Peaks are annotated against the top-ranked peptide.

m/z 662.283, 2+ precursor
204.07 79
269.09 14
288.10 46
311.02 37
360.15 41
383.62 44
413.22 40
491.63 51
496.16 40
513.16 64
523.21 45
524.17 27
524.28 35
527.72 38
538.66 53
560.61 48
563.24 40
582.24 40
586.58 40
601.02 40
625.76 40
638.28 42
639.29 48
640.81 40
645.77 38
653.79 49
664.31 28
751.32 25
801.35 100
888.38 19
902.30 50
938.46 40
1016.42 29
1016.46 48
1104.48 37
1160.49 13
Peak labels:
523.21 b5
638.28 y6
801.35 y7
888.38 y8
1016.42 b10-18
1160.49 y11
Possible sequences:
1. YGSQSYGGAYDR: 0.90
Theoretical neutral mass: 1322.5527 Da
Cleavages seen: 4 of 11
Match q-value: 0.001
Source protein: 17 kDa surface antigen (CCNA_01386, A0A0H3C987)
Neutral mass: 1322.551 Da

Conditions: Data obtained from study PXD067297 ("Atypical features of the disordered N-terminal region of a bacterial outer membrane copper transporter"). Source organism: Caulobacter vibrioides NA1000. enzyme=trypsin. Analysis was carried out on timsTOF Pro.